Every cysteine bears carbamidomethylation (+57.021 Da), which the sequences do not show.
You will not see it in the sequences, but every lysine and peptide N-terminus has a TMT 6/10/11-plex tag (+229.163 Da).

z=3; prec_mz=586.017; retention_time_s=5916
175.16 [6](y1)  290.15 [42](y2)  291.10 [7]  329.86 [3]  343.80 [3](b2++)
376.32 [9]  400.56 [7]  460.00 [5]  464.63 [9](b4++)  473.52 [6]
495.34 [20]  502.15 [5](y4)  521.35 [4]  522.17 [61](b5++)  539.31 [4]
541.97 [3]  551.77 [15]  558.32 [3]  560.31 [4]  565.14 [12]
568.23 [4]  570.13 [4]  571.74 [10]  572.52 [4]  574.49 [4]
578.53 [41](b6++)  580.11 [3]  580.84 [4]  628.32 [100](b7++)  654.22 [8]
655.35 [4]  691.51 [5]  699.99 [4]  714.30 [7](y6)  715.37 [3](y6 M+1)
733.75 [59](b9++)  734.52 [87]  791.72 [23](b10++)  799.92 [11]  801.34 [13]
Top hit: KVLQDLVPDDR
Match confidence: 0.99
Other candidates: none in contention
Elemental formula: C72[13C]8H136N18[15N]2O23 | Theoretical neutral mass: 1755.0296 Da | Intensity explained: 57% | Backbone bonds with an ion: 7 of 10 | Taxon: Homo sapiens | Observed mass: 1755.029 Da | Residues whose order the peaks leave open: K1-V2, L3-Q4, P8-D9

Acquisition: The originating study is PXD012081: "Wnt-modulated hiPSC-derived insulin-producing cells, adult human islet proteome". The sample material stems from Homo sapiens. Cells and islets lysed, FASP digestion, TMT 11-plex labelling, offline basic pH reversed-phase fractionation into 12 fractions; nanoLC (Accucore C18, 2.5 h gradient) on Orbitrap Fusion with multi-notch SPS-MS3 quantification. Experimental condition: run type: fraction series; material: hiPSC-derived pancreatic endocrine cells and adult pancreatic islets (mixed in TMT pool); extract: basic pH reversed-phase peptide fraction. The proteins had been digested by trypsin. For these measurements the instrument was Orbitrap Fusion and fragmentation was done by CID. Fragment tolerance: 0.5 m/z.